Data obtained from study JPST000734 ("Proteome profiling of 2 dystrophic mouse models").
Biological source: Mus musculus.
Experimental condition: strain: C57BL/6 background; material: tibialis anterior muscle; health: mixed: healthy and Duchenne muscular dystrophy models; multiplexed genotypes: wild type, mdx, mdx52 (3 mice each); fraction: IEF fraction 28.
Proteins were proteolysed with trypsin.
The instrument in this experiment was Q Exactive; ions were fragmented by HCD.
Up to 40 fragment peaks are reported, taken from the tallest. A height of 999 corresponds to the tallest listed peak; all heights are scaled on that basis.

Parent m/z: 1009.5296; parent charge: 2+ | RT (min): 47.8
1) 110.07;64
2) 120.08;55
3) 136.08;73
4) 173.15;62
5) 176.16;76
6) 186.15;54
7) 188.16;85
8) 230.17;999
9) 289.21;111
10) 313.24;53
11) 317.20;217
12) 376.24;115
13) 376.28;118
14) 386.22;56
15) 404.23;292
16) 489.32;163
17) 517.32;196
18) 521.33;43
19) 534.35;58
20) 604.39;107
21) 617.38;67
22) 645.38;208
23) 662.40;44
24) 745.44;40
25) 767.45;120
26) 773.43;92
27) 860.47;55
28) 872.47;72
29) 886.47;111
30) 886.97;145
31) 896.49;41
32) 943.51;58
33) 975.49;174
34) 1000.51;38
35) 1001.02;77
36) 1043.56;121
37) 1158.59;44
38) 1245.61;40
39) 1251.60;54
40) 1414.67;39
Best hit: (tmt)-SSLQQSDFEYK(tmt)LD
Confidence in the match: high
PTMs: a TMT 6/10/11-plex tag on the N-terminus and a TMT 6/10/11-plex tag on K11
Precursor mass error: +1.8 ppm
Bond coverage: 11 of 12
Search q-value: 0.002
Source protein: Nebulin (Neb, A0A571BF58)
Peaks accounted for:
- 120.08: immonium F
- 136.08: immonium Y
- 230.17: tag ion
- 289.21: a1
- 317.20: b1
- 376.24: a2
- 386.22: b2-H2O
- 404.23: b2
- 489.32: a3
- 517.32: b3
- 521.33: int(YK(tmt))
- 604.39: y3
- 617.38: a4
- 645.38: b4
- 745.44: a5
- 767.45: y4
- 773.43: b5
- 860.47: b6
- 886.47: b11++
- 886.97: b11++ M+1
- 896.49: y5
- 975.49: b7
- 1001.02: p-NH3++
- 1043.56: y6
- 1158.59: y7
- 1245.61: y8
- 1251.60: b9
- 1414.67: b10